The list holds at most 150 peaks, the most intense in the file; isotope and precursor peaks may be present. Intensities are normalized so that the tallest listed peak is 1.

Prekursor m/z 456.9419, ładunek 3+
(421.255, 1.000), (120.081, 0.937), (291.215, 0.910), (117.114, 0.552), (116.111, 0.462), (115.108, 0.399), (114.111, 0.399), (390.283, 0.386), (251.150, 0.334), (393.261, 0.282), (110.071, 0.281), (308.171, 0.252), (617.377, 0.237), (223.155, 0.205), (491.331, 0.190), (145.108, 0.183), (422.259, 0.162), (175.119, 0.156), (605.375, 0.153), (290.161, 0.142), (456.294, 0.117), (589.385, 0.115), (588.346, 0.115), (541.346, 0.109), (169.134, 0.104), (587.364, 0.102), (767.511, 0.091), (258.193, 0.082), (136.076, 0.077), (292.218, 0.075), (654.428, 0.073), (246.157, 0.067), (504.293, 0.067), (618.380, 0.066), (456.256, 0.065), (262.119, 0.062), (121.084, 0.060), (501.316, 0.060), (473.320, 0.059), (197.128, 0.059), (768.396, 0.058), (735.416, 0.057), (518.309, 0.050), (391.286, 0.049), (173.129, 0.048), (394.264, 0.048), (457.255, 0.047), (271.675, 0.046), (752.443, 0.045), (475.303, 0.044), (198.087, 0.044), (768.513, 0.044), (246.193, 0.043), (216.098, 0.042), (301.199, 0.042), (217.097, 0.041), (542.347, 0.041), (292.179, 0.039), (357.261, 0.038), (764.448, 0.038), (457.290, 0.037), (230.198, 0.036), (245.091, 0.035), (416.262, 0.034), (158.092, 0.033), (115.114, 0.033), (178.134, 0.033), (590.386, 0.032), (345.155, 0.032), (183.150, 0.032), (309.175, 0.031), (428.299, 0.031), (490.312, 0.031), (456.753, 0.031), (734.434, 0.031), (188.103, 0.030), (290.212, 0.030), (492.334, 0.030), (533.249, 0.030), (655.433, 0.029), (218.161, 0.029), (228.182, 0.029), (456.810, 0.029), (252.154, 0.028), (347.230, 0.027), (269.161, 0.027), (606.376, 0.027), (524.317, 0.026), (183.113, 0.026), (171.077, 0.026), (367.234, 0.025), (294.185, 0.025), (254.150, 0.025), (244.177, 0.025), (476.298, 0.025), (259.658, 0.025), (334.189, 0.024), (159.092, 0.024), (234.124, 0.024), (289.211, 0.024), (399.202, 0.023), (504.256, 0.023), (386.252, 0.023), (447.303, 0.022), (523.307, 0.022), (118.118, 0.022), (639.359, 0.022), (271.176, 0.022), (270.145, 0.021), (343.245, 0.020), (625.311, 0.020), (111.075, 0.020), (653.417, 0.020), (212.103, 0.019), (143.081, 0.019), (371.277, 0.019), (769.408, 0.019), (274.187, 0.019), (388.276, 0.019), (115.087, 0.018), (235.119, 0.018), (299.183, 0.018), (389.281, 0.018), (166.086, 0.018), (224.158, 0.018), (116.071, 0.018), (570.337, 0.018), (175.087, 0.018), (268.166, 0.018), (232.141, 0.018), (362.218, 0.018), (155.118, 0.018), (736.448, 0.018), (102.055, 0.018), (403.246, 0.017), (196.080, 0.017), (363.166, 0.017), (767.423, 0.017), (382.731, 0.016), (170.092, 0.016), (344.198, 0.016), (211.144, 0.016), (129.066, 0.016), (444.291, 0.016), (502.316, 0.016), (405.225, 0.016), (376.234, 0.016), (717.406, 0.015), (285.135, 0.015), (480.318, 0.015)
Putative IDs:
1. HLGLPVFNTVK(itraq4) (99%)
Calculated monoisotopic mass: 1367.8047 Da; Error: -0.6 ppm; Intensity explained: 76%; Bond coverage: 9 of 10; Organism: Mus musculus; Order taken from the database: H1-L2
Labelled peaks:
m/z 110.071: Imm-H
m/z 111.075: Imm-H isotope
m/z 114.111: reporter ion
m/z 115.108: reporter ion
m/z 115.114: reporter ion
m/z 116.111: reporter ion
m/z 117.114: reporter ion
m/z 118.118: reporter ion isotope
m/z 120.081: Imm-F
m/z 121.084: Imm-F isotope
m/z 145.108: tag ion
m/z 169.134: PV-CO internal
m/z 183.150: LP-CO internal
m/z 188.103: NT-CO internal
m/z 197.128: PV internal
m/z 198.087: NT-H2O internal
m/z 211.144: LP internal
m/z 216.098: NT internal
m/z 223.155: a2
m/z 224.158: a2 isotope
m/z 234.124: FN-CO internal
m/z 251.150: b2
m/z 252.154: b2 isotope
m/z 259.658: b5++
m/z 262.119: FN internal
m/z 268.166: GLP internal
m/z 274.187: y1-NH3
m/z 290.161: b3-H2O
m/z 291.215: y1
m/z 292.218: y1 isotope
m/z 294.185: y4-H2O++
m/z 308.171: b3
m/z 309.175: b3 isotope
m/z 344.198: PVF internal
m/z 345.155: FNT-H2O internal
m/z 363.166: FNT internal
m/z 367.234: GLPV internal
m/z 390.283: y2
m/z 391.286: y2 isotope
m/z 393.261: a4
m/z 394.264: a4 isotope
m/z 403.246: b4-H2O
m/z 421.255: b4
m/z 422.259: b4 isotope
m/z 473.320: y3-H2O
m/z 490.312: a5
m/z 491.331: y3
m/z 492.334: y3 isotope
m/z 518.309: b5
m/z 587.364: y4-H2O
m/z 588.346: y4-NH3
m/z 589.385: a6
m/z 590.386: a6 isotope
m/z 605.375: y4
m/z 606.376: y4 isotope
m/z 617.377: b6
m/z 618.380: b6 isotope
m/z 734.434: y5-H2O
m/z 735.416: y5-NH3
m/z 736.448: a7
m/z 752.443: y5
m/z 764.448: b7

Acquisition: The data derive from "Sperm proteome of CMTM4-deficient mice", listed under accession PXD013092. The sample was taken from Mus musculus. Sample details: material: sperm; itraq mix: Cmtm4 knockout and wild type. The proteins underwent trypsin digestion. Measurements were performed with Q Exactive as the instrument.